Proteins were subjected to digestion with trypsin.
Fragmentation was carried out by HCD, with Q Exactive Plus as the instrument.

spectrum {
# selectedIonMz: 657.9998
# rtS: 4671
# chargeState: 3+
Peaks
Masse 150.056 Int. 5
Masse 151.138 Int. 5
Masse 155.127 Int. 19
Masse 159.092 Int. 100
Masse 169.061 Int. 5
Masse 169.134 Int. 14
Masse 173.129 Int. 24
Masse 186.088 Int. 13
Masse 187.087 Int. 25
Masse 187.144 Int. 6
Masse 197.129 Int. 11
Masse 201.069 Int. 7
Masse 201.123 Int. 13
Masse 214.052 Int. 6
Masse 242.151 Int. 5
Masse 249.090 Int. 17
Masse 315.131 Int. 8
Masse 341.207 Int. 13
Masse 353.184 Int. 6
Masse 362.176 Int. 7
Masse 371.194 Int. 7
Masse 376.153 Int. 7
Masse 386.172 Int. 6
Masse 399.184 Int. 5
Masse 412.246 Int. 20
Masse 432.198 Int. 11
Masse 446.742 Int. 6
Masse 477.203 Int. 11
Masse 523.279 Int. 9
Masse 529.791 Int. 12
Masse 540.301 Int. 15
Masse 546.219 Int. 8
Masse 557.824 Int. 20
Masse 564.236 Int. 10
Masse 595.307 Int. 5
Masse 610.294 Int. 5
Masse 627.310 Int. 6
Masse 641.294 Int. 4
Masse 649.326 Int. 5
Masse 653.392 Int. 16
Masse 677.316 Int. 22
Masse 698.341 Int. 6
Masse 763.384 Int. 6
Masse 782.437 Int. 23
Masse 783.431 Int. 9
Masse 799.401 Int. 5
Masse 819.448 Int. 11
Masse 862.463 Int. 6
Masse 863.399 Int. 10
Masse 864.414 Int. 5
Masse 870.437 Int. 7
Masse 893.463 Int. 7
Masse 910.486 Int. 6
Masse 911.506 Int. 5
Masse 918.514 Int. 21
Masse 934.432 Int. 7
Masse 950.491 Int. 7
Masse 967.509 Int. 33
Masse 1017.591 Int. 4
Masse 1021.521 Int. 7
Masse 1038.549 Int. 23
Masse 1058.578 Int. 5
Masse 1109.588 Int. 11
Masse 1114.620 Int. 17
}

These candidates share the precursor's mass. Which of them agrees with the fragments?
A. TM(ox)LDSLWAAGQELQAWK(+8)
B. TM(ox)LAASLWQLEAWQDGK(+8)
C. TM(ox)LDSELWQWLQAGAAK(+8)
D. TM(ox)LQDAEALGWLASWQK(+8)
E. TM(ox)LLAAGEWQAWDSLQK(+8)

Answer: A, TM(ox)LDSLWAAGQELQAWK(+8). b and y ions matched: 18 for A, 4 for B, 6 for C, 4 for D and 5 for E.

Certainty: near certain
Annotation:
155.127: y1
159.092: imm W
173.129: int(SL-CO)
186.088: int(GQ)
201.123: int(SL)
242.151: int(LQ)
249.090: b2
315.131: int(GQE)
341.207: y2
353.184: int(QEL-H2O)
362.176: b3
371.194: int(QEL)
376.153: int(M(ox)LD)
412.246: y3
446.742: y7-H2O++
477.203: b4
523.279: y4-NH3
540.301: y4
546.219: b5-H2O
564.236: b5
649.326: a6
653.392: y5
677.316: b6
782.437: y6
799.401: b7-CH4SO
862.463: y15++
863.399: b7
870.437: b8-CH4SO
893.463: y7-NH3
910.486: y7
934.432: b8
950.491: y8-NH3
967.509: y8
1021.521: y9-NH3
1038.549: y9
1109.588: y10